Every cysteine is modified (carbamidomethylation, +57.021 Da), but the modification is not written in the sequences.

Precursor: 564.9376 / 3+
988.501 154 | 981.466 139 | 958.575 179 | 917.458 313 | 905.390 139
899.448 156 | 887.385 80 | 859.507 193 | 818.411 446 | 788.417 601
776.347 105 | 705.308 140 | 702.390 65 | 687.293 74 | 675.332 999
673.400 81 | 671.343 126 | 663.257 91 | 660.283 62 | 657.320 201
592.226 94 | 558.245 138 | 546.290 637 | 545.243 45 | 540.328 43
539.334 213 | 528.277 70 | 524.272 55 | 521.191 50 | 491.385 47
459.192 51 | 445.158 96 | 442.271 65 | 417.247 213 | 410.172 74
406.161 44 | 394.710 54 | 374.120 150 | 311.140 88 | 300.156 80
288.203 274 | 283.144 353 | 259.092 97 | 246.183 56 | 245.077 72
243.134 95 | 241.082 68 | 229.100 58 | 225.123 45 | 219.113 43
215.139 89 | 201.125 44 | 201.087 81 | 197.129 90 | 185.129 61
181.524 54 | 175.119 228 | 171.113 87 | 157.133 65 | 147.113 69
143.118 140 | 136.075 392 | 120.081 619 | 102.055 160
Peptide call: LADEEFAELEEEIR
Probability: 99%
Also possible: -
Modified residues: none
Formula: C73H113N17O29
Monoisotopic mass: 1691.7890 Da
Share of listed intensity explained: 65%
Bonds covered: 11 of 13
Organism: Toxoplasma gondii
Neutral mass: 1691.791 Da
Matched peaks: y1 at 175.119, y2 at 288.203, y3 at 417.247, y4 at 546.290, y5 at 675.332, y6 at 788.417, y6²⁺ at 394.710, y7 at 917.458, y8 at 988.501, b2 at 185.129, b3 at 300.156, b5 at 558.245, b6 at 705.308, b7 at 776.347, b8 at 905.390, y4-H2O at 528.277, y5-H2O at 657.320, y7-H2O at 899.448, b6-H2O at 687.293, b8-H2O at 887.385, a2 at 157.133, internal-AE at 201.087, internal-EL-CO at 215.139, internal-FA at 219.113, internal-EL-H2O at 225.123, internal-EE-H2O at 241.082, internal-EL at 243.134, internal-DE at 245.077, internal-EE at 259.092, internal-DEE at 374.120, internal-EEF at 406.161, internal-ADEE at 445.158, internal-DEEF at 521.191, imm E at 102.055, imm F at 120.081

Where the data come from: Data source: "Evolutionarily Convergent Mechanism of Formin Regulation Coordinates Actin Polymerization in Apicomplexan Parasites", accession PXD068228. Sample source (organism): Toxoplasma gondii ME49. Experimental condition: strain: ME49; extract: in-gel tryptic digest. Protease used: trypsin. The spectra were recorded on Orbitrap Eclipse.